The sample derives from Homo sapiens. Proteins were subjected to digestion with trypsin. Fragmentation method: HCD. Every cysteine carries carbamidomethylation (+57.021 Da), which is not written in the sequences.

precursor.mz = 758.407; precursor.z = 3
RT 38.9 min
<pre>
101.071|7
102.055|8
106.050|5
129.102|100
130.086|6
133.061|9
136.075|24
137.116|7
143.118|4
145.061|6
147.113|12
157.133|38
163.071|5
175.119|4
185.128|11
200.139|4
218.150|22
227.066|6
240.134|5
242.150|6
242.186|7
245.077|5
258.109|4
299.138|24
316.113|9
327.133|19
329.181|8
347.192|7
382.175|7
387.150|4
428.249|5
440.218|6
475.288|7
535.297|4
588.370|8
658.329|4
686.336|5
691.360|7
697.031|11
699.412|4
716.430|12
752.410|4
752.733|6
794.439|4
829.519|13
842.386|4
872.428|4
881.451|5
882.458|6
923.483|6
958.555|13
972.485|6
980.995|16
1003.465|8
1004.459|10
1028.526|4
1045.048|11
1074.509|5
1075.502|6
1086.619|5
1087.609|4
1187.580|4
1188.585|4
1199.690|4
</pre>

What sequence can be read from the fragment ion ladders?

The precursor has m/z 758.407 and charge 3+, which gives a neutral mass of 2272.199 Da.

Reading from the C-terminal end, the y series starts at water plus a proton (19.018):
y1 147.113: +128.095 = K
y2 218.150: +71.037 = A
y3 347.192: +129.042 = E
y4 475.288: +128.096 = K
y5 588.370: +113.082 = L/I
y6 716.430: +128.060 = Q
y7 829.519: +113.089 = L/I
y8 958.555: +129.036 = E
y9 1086.619: +128.064 = Q
y10 1199.690: +113.071 = L/I
From the end of the y ladder to the whole peptide (MH+): 1073.52 = a gap of unknown composition

The b series goes from the N-terminus, and its starting value is a proton (1.007):
b2 185.128: +184.121 = a gap that could be A + L/I
b4 428.249: +243.121 = a gap that could be D + K, or R + S
b6 686.336: +258.087 = perhaps E + E
b? 1074.509: +388.173 = a gap of unknown composition
b? 1187.580: +113.071 = L/I

These singly charged ions give only part of the sequence: <gap 184.121><gap 243.121><gap 258.087><gap 388.173>LQELQLKEAK. Leu and Ile weigh the same, so both are written L.

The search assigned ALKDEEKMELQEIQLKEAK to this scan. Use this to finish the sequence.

184.121 Da is AL, whose residues add up to 184.121.
243.121 Da is KD, whose residues add up to 243.122.
258.087 Da is EE, whose residues add up to 258.085.
388.173 Da is KME, whose residues add up to 388.178.
Its calculated mass is 2272.198 Da, and the precursor gives 2272.199.

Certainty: secure, 99%
Peak identities: y_1-18 129.102 | a_2 157.133 | y_2 218.150 | y_16^2 980.995 | y_8 958.555 | y_7 829.519 | y_1 147.113 | y_6 716.430 | b_2 185.128 | y_17^3 697.031 | y_17^2 1045.048 | immonium E 102.055 | y_3-18 329.181 | y_5 588.370 | y_4 475.288 | y_3 347.192 | LK internal 242.186 | immonium Q 101.071 | y_1-17 130.086 | y_16-17^2 972.485 | LQ internal 242.150 | DE-18 internal 227.066 | precursor-17^3 752.733 | y_15^2 923.483 | y_9 1086.619 | b_6 686.336 | b_4 428.249 | b_9 1074.509 | DE internal 245.077 | b_10+i 1188.585 | y_13^2 794.439 | y_2-18 200.139 | QE internal 258.109 | b_11^2 658.329 | y_9-17^2 535.297 | y_6-17 699.412 | b_17^2 1028.526 | y_10 1199.690 | precursor-18^3 752.410 | b_10 1187.580